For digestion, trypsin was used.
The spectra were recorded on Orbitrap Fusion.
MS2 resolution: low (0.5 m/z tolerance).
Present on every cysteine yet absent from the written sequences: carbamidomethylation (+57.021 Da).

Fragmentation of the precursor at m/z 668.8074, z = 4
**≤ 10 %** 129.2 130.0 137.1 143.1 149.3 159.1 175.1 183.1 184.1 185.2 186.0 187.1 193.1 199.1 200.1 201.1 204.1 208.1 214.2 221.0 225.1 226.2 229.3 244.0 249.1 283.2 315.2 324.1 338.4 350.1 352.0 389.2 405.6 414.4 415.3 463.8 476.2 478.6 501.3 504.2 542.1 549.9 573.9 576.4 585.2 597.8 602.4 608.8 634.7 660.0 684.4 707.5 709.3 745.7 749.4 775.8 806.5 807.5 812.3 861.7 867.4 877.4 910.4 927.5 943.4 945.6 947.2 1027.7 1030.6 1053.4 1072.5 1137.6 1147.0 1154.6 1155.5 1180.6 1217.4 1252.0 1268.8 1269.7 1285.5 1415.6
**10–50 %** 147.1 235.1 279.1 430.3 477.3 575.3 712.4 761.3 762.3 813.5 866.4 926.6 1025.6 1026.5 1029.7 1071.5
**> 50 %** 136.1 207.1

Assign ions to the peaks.
y1 147.1
y3 389.2
y4 504.2
y5 575.3
y6 712.4
y7²⁺ 414.4
y8 926.6
y9 1025.6
y10 1154.6
y12²⁺ 684.4
y22³⁺ 813.5
b2 235.1
b3 350.1
b21³⁺ 762.3
y1-H2O 129.2
y10-NH3 1137.6
b11-NH3 1217.4
a2 207.1
imm. Y 136.1
y8+i 927.5
y9+i 1026.5

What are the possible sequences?
1. AYDAQTMHQMGAVNEVVDHADLEK [almost certain, 99%]

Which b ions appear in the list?
b2, b3 and b21.

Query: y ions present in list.
y1, y3, y4, y5, y6, y7, y8, y9, y10, y12 and y22.

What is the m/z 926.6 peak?
At m/z 926.6: y8, corresponding to the last 8 residues (VDHADLEK), charge 1+.